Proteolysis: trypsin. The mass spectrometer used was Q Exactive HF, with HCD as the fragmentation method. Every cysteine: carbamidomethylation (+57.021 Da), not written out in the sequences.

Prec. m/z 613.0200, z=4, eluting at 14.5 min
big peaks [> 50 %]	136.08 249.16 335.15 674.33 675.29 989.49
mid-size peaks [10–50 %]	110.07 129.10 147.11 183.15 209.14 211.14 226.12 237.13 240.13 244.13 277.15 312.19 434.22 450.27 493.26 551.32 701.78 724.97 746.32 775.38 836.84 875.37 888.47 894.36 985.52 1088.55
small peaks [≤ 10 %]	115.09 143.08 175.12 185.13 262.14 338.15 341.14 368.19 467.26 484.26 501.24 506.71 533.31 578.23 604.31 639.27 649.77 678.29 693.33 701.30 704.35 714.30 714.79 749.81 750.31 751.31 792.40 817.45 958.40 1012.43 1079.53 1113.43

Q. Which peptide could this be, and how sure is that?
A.
#1 YLAADKDGNVTCEHEAPGADCR, almost certain

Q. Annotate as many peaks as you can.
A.
  175.12 y1
  335.15 y2
  578.23 y5
  675.29 y6
  338.15 y6(2+)
  746.32 y7
  875.37 y8
  1012.43 y9
  506.71 y9(2+)
  701.78 y12(2+)
  751.31 y13(2+)
  836.84 y15(2+)
  894.36 y16(2+)
  958.40 y17(2+)
  639.27 y17(3+)
  701.30 y19(3+)
  724.97 y20(3+)
  277.15 b2
  249.16 a2
  115.09 int(AA-28)
  143.08 int(AA)
  185.13 int(LA)
  226.12 int(APG)
  244.13 int(DK)
  110.07 imm(H)
  136.08 imm(Y)